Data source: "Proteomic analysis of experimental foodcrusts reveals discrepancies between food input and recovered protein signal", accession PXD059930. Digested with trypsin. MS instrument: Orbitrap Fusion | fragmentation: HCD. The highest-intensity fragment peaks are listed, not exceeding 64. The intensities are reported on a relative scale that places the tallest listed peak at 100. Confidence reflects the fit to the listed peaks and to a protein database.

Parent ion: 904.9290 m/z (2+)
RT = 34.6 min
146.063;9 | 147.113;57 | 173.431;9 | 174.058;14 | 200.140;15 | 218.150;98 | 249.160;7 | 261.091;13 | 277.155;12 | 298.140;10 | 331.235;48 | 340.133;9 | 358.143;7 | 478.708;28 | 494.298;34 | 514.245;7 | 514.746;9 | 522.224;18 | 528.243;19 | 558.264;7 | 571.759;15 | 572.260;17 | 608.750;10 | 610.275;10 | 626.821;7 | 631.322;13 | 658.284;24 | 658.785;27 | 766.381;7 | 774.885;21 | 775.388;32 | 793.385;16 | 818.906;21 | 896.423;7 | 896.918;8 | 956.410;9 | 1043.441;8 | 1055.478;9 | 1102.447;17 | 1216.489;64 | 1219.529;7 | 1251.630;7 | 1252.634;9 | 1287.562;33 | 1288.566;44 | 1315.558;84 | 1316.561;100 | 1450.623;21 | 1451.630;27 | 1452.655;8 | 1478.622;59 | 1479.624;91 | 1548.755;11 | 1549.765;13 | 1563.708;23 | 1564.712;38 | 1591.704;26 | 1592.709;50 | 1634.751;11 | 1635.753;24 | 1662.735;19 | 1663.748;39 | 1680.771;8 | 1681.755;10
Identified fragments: 146.063: a1; 147.113: y1; 174.058: b1; 200.140: y2-H2O; 218.150: y2; 249.160: int(YL-CO); 261.091: b2; 277.155: int(YL); 298.140: int(PAE); 331.235: y3; 340.133: b3-H2O; 358.143: b3; 494.298: y4; 608.750: b11^2+; 658.284: b12^2+; 658.785: b12^2+ 13C; 774.885: y14^2+; 775.388: y14^2+ 13C; 896.423: precursor-NH3^2+; 896.918: precursor-NH3^2+ 13C; 1102.447: b10; 1216.489: b11; 1251.630: y11; 1252.634: y11 13C; 1287.562: a12; 1288.566: a12 13C; 1315.558: b12; 1316.561: b12 13C; 1450.623: a13; 1451.630: a13 13C; 1478.622: b13; 1479.624: b13 13C; 1548.755: y14; 1549.765: y14 13C; 1563.708: a14; 1564.712: a14 13C; 1591.704: b14; 1592.709: b14 13C; 1634.751: a15; 1662.735: b15
Leading candidate: [+42.0106]-MSPAEGSRDENVYLAK
Conf.: 99%
Modified residues: acetylation on the N-terminus
Chemical formula: C76H121N21O28S
Monoisotopic mass: 1807.8411 Da
Error: +1.3 ppm
Intensity explained: 79%
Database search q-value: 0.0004
From protein: 14-3-3 domain-containing protein (BVRB_6g155820, A0A0J8BBQ5)
Residues: 1-16
Organism: Beta vulgaris
Residues whose order the peaks leave open: A4-E5, G6-E10